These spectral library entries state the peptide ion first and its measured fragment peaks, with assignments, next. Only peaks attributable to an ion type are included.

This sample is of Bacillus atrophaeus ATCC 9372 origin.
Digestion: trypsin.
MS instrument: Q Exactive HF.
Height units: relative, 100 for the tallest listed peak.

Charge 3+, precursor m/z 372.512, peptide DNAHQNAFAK
[
84.045 28 = immonium Q-NH3
84.081 95 = immonium K-NH3
88.040 79 = a1
101.071 29 = immonium Q
110.072 39 = immonium H
120.081 98 = immonium F
129.103 100 = y1-H2O
130.087 66 = y1-NH3
147.113 94 = y1
200.139 16 = y2-H2O
201.124 28 = y2-NH3
218.149 67 = y2
230.077 15 = b2
365.219 57 = y3
408.211 34 = y7²⁺
661.331 20 = y6-NH3
678.358 22 = y6
]
Reliability: near certain